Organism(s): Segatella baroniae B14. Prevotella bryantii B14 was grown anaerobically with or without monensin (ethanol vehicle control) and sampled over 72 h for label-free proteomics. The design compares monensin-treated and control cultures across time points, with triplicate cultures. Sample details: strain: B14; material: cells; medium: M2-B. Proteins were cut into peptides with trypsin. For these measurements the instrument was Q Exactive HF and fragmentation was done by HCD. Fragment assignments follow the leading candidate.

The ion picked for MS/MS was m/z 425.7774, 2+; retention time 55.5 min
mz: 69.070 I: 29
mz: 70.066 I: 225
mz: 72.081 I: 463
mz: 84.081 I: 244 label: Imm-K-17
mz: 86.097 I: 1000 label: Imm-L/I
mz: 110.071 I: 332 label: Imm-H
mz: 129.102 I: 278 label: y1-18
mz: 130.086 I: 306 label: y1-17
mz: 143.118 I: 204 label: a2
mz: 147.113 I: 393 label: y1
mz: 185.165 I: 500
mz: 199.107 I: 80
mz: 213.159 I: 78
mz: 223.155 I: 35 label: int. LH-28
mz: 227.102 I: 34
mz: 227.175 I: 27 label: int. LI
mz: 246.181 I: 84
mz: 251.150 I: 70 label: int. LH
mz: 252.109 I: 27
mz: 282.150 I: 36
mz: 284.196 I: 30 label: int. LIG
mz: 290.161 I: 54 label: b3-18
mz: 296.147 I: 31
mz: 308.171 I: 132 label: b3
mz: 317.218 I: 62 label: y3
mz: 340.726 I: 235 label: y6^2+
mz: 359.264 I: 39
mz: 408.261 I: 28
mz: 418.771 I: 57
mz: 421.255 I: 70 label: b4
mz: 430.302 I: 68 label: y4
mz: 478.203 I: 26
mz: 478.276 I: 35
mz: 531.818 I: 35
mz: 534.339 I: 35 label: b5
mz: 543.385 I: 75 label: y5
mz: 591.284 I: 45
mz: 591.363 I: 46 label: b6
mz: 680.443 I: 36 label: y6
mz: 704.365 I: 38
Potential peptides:
- GLHLIGLK - 0.99
Elemental formula: C40H71N11O9; Mass error: -4.0 ppm; Explained intensity: 66%; Backbone bonds with an ion: 6 of 7; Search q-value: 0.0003; Protein: Nucleoside diphosphate kinase (PBR_1271, D8DTM0); Precursor neutral mass: 849.540 Da